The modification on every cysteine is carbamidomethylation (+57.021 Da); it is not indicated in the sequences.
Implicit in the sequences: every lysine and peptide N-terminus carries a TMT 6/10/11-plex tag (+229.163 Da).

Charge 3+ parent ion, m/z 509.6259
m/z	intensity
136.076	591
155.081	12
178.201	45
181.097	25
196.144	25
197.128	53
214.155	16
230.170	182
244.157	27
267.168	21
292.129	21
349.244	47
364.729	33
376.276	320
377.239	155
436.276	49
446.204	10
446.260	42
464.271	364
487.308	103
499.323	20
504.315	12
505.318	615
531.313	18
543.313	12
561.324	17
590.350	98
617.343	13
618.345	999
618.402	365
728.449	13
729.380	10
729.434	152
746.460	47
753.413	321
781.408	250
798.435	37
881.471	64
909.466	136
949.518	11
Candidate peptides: {"FSPGYQIEK": "confident, 99%"}
Chemical formula: C66[13C]8H113N13[15N]2O19; Mass error: +0.8 ppm; Share of listed intensity explained: 94%; Backbone bonds with an ion: 8 of 8; Residues whose order the peaks leave open: none
Assigned peaks: 376.276 = y1, 505.318 = y2, 618.402 = y3, 746.460 = y4, 377.239 = b1, 464.271 = b2, 561.324 = b3, 618.345 = b4, 781.408 = b5, 909.466 = b6, 487.308 = y2-H2O, 244.157 = y2-H2O(2+), 728.449 = y4-H2O, 729.434 = y4-NH3, 364.729 = y4-H2O(2+), 949.518 = y6-NH3, 446.260 = b2-H2O, 543.313 = b3-H2O, 349.244 = a1, 436.276 = a2, 590.350 = a4, 753.413 = a5, 881.471 = a6, 155.081 = internal PG, 292.129 = internal YQ, 446.204 = internal PGYQ, 136.076 = imm Y, 230.170 = whole tag

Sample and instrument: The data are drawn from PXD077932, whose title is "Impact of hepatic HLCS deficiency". The sample derives from Mus musculus. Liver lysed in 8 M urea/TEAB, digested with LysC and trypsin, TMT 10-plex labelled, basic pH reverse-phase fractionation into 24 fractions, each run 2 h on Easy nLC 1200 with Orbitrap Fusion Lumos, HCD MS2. Recorded for this sample: run type: fraction series; material: liver; genotype: Hlcs floxed; time: 24 h fasted; tmt mix: eGFP-injected control and iCre-injected Hlcs liver knockout; fraction: 8. Peptides were produced with trypsin as the protease. Peptides were fragmented with HCD and the spectra were recorded on Orbitrap Fusion Lumos.